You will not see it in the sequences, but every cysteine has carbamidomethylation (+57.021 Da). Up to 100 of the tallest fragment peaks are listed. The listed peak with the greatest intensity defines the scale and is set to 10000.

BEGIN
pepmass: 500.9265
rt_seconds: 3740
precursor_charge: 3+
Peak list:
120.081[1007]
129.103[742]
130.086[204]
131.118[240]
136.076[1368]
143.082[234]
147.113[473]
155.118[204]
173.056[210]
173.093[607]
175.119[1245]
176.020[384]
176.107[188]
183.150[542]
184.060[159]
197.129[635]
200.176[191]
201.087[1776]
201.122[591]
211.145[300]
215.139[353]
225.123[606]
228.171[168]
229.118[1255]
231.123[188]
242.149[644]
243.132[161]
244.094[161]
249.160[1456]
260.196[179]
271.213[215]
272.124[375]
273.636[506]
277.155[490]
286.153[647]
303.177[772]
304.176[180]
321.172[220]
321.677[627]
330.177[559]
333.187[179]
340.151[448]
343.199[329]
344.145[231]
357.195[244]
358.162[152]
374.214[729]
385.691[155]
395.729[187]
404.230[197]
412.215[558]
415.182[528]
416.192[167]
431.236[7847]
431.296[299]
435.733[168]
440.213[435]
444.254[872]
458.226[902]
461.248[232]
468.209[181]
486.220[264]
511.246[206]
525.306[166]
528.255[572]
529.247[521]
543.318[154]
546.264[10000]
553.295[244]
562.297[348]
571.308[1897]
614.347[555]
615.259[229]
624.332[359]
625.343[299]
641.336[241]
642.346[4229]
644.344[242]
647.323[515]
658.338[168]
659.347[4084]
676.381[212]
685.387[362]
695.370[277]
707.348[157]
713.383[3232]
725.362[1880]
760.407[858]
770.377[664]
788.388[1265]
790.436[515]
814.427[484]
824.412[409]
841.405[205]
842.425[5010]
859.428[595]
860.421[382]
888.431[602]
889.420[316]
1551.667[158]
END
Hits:
* KVDDLAAELDGAQR, 0.99
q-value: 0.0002; Source protein: Unc-54 (WBGene00117763, A0A2A6B7G8); Protein positions: 1478-1491; Precursor neutral mass: 1499.758 Da; Stretches of unproven order: K1-V2
Peaks accounted for: 143.082 = AA internal | 173.056 = DG internal | 173.093 = AE-CO internal | 175.119 = y1 | 200.176 = a2 | 201.087 = AE internal | 201.122 = DL-CO internal | 211.145 = b2-NH3 | 215.139 = EL-CO internal | 225.123 = EL-H2O internal | 228.171 = b2 | 229.118 = DL internal | 243.132 = EL internal | 244.094 = DGA internal | 272.124 = AAE internal | 273.636 = y5^2 | 277.155 = b5-H2O^2 | 303.177 = y2 | 321.172 = y6-H2O^2 | 321.677 = b6^2 | 330.177 = y6^2 | 340.151 = ELD-H2O internal | 343.199 = b3 | 344.145 = DDL internal | 357.195 = b7^2 | 358.162 = ELD internal | 374.214 = y3 | 385.691 = y7-H2O^2 | 415.182 = DDLA internal | 431.236 = y4 | 440.213 = b4-H2O | 458.226 = b4 | 528.255 = y5-H2O | 546.264 = y5 | 553.295 = b5-H2O | 571.308 = b5 | 614.347 = a6 | 624.332 = b6-H2O | 641.336 = y6-H2O | 642.346 = b6 | 659.347 = y6 | 685.387 = a7 | 695.370 = b7-H2O | 713.383 = b7 | 770.377 = y7-H2O | 788.388 = y7 | 814.427 = a8 | 824.412 = b8-H2O | 842.425 = b8 | 859.428 = y8

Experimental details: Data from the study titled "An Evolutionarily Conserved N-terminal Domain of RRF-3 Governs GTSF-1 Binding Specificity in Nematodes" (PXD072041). Species in the dataset: Caenorhabditis briggsae and Pristionchus pacificus. The sample: material: whole animals (gravid adults); genotype: wild type; treatment: IgG control (rabbit IgG); time: adult; extract: immunoprecipitation. Cleaved with trypsin. Which instrument and fragmentation? Q Exactive Plus and HCD.